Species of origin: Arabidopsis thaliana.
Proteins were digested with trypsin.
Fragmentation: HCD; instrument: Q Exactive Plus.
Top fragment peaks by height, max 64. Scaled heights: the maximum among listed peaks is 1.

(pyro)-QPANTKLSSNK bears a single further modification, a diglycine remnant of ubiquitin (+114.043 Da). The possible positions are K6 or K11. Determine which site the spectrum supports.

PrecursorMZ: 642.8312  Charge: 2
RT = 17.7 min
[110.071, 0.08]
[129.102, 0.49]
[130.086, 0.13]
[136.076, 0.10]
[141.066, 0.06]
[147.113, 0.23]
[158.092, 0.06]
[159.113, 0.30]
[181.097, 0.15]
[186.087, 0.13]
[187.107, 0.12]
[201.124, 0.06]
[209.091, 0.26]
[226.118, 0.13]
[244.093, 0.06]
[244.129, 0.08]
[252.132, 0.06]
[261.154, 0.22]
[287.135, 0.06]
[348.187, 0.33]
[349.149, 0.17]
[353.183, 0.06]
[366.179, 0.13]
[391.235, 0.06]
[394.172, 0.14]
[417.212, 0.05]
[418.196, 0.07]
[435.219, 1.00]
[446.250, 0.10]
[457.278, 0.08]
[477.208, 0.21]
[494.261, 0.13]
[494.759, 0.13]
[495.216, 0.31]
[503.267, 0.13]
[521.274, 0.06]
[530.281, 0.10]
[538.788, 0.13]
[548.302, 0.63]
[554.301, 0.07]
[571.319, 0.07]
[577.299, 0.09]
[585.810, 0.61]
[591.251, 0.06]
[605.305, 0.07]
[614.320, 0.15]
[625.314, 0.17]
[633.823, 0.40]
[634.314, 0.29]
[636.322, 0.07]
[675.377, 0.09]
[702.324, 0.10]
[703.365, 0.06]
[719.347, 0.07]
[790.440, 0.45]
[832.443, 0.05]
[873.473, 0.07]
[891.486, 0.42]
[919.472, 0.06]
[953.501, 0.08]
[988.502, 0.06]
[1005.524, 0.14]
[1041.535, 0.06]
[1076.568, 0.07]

Position of the modification: K6. Written out: (pyro)-QPANTK(gg)LSSNK. The modification must be on K6, not on K11, to fit y3 at 348.187, y4 at 435.219 and y5 at 548.302.

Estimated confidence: 0.99
Fragment ions:
129.102	y1-H2O
130.086	y1-NH3
147.113	y1
158.092	int(AN-CO)
181.097	a2
186.087	int(AN)
201.124	int(LS)
209.091	b2
244.129	y2-NH3
252.132	a3
261.154	y2
287.135	int(ANT)
348.187	y3
366.179	a4
394.172	b4
417.212	y4-H2O
418.196	y4-NH3
435.219	y4
446.250	y7++
457.278	int(TK(gg)L)
477.208	b5-H2O
494.261	y8-H2O++
494.759	y8-NH3++
495.216	b5
503.267	y8++
530.281	y9-NH3++
538.788	y9++
548.302	y5
571.319	int(NTK(gg)L)
633.823	precursor-H2O++
634.314	precursor-NH3++
719.347	b6-H2O
790.440	y6
873.473	y7-H2O
891.486	y7
919.472	b8-H2O
988.502	y8-NH3
1005.524	y8
1076.568	y9